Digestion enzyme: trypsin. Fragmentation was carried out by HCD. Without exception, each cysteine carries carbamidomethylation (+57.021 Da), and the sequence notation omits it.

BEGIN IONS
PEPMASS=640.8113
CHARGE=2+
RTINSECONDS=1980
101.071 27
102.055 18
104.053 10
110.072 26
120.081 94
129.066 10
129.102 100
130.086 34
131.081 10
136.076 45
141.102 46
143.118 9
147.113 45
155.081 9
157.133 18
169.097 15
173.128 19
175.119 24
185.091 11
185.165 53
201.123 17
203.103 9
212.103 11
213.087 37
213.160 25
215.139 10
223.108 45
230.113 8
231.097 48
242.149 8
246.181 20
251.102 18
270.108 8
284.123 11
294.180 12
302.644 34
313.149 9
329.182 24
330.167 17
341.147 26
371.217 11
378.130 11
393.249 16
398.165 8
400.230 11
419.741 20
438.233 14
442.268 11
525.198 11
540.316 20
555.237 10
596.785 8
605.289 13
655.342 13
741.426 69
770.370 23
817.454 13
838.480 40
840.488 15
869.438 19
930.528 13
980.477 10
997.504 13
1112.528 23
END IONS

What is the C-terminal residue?
That is lysine (K).

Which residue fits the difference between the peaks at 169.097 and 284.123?
Here the gap is 115.026, a match for aspartate (D) with its residue mass of 115.027.

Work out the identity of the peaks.
147.113 is y1; 246.181 is y2; 393.249 is y3; 540.316 is y4; 655.342 is y5; 770.370 is y6; 869.438 is y7; 997.504 is y8; 1112.528 is y9; 605.289 is y10^2+; 169.097 is b2; 284.123 is b3; 129.102 is y1-H2O; 130.086 is y1-NH3; 980.477 is y8-NH3; 141.102 is a2; 341.147 is int PDQ; 378.130 is int DDF; 525.198 is int DDFF; 555.237 is int PDQVD; 101.071 is Imm-Q; 120.081 is Imm-F

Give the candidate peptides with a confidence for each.
APDQVDDFFVK [firm, 99%]

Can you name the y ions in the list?
y1, y2, y3, y4, y5, y6, y7, y8, y9 and y10.